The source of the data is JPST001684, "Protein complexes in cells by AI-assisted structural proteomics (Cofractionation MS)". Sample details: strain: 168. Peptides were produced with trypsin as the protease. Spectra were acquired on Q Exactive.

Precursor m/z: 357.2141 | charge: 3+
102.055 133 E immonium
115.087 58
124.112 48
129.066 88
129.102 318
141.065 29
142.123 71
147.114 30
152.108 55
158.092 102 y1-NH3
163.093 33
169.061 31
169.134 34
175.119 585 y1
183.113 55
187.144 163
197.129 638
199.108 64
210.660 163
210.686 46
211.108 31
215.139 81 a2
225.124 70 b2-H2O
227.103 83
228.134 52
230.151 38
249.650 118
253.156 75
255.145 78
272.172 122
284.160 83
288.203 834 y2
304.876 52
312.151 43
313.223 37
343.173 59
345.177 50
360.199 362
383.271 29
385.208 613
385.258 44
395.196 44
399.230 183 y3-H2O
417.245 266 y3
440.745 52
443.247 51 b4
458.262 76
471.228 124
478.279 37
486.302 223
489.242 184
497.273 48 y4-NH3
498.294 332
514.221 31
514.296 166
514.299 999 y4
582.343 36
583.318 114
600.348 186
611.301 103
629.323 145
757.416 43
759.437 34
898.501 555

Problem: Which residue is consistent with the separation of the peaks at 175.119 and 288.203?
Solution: Here the gap is 113.084, a match for leucine or isoleucine (L/I) with its residue mass of 113.084.

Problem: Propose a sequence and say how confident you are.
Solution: LELSIPELR - 98%